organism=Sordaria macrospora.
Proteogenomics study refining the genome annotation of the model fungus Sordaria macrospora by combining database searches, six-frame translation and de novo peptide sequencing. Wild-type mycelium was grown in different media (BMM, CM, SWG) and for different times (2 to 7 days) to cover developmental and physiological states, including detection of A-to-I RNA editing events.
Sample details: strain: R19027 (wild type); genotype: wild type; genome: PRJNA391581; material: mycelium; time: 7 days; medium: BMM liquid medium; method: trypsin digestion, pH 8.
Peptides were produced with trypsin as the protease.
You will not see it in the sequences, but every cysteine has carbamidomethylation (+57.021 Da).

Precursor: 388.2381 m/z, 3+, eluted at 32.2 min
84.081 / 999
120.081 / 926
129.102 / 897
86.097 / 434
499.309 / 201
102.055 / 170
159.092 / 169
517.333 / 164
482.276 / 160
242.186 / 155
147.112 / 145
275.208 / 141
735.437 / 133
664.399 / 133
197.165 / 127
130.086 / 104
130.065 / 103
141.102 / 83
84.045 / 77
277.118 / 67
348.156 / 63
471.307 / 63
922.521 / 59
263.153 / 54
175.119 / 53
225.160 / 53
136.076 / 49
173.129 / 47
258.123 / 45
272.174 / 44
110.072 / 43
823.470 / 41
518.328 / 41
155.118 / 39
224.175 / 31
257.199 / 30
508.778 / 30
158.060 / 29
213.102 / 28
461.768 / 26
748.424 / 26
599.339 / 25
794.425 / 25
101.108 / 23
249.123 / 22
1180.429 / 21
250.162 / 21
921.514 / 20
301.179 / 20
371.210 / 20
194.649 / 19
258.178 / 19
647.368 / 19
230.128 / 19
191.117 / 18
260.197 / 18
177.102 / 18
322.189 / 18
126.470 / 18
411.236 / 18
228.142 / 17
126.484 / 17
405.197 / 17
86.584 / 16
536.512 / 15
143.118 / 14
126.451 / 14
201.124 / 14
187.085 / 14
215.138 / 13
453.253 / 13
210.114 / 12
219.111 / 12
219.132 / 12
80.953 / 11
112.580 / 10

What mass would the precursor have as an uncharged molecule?
1161.692 Da, calculated as (m/z − 1.00728) × 3.

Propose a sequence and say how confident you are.
1. KIWAFELKK (secure, 99%)

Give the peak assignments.
  84.045 imm. E-H2O
  84.081 imm. K-NH3
  86.097 imm. L/I
  101.108 a1
  102.055 imm. E
  120.081 imm. F
  129.102 y1-H2O
  130.086 y1-NH3
  147.112 y1
  159.092 imm. W
  191.117 int AF-CO
  194.649 y3++
  219.111 int AF
  224.175 b2-H2O
  225.160 b2-NH3
  230.128 int WA-CO
  242.186 b2
  249.123 int FE-CO
  250.162 y4-H2O++
  257.199 y2-H2O
  258.123 int WA
  258.178 y2-NH3
  275.208 y2
  277.118 int FE
  348.156 int AFE
  411.236 b3-NH3
  471.307 a4
  482.276 b4-NH3
  499.309 b4
  517.333 y4
  647.368 y5-NH3
  664.399 y5
  735.437 y6
  921.514 y7